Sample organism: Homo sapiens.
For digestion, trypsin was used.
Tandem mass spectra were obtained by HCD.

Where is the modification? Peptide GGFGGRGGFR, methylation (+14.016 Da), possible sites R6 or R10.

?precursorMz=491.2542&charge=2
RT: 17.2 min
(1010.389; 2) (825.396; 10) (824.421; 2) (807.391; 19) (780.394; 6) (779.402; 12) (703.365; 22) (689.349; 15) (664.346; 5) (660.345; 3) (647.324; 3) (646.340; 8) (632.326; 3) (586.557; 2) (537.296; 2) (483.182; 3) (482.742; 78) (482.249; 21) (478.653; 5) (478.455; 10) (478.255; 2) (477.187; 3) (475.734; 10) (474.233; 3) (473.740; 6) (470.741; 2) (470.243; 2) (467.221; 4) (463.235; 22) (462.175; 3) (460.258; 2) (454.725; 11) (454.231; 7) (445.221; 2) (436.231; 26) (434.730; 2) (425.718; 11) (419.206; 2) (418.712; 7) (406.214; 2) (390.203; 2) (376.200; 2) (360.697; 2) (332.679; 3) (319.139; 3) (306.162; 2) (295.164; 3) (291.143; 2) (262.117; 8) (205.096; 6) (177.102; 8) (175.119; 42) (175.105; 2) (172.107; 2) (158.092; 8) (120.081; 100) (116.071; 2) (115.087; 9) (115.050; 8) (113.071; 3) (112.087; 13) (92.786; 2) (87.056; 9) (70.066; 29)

Fits R6, not R10: y1+ at 175.119, y4+ at 436.231 and b9+ at 807.391. So it is R6: GGFGGR[Methyl]GGFR.

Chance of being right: 0.95
Assigned peaks: y1+ = 175.12, y4+ = 436.23, y7++ = 360.70, b2+ = 115.05, b3+ = 262.12, b4+ = 319.14, b9+ = 807.39, y1-NH3+ = 158.09, y4-NH3+ = 419.21, y5-NH3++ = 295.16, y6-NH3+ = 646.34, y7-NH3+ = 703.37, y8-NH3++ = 425.72, y9-NH3++ = 454.23, a2+ = 87.06, a4+ = 291.14, precursor-H2O++ = 482.25, precursor-NH3++ = 482.74, GF-CO internal = 177.10, GF internal = 205.10, Imm-R-NH3 = 112.09, Imm-F = 120.08